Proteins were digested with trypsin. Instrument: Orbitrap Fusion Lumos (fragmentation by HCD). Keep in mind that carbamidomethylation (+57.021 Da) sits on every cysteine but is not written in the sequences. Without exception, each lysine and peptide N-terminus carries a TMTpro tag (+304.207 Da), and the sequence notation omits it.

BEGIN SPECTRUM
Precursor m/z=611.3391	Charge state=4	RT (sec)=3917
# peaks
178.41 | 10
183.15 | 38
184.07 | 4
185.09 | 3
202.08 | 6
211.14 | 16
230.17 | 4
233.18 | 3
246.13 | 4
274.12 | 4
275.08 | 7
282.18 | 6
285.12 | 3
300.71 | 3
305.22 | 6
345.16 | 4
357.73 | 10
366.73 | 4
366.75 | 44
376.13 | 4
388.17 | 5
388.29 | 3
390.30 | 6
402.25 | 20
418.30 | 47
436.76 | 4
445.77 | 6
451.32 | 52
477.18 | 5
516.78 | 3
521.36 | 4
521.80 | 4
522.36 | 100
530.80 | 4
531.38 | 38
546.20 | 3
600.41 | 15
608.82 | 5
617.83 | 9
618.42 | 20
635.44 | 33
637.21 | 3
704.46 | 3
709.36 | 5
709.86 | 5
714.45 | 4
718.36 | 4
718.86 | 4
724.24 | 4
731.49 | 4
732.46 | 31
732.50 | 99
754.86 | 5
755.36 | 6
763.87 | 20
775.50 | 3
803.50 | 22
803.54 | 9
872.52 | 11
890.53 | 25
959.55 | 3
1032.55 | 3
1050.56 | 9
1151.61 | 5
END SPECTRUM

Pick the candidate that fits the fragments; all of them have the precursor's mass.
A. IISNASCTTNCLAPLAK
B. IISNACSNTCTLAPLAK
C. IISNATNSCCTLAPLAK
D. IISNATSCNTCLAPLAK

Option A.

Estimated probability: 99%
Annotation:
  183.15 internal PL-CO
  184.07 internal SN-H2O
  202.08 internal SN
  211.14 internal PL
  246.13 internal CL-CO
  274.12 internal CL
  275.08 internal NC
  282.18 internal LAP
  305.22 intact tag
  345.16 internal CLA
  366.75 y4++
  376.13 internal TNC
  388.17 internal NCL
  390.30 a1
  418.30 b1
  451.32 y1
  477.18 internal CTTN
  522.36 y2
  531.38 b2
  600.41 b3-H2O
  618.42 b3
  635.44 y3
  704.46 a4
  714.45 b4-H2O
  732.46 b4
  732.50 y4
  775.50 a5
  803.50 b5
  803.54 y5
  872.52 b6-H2O
  890.53 b6
  1032.55 b7-H2O
  1050.56 b7
  1151.61 b8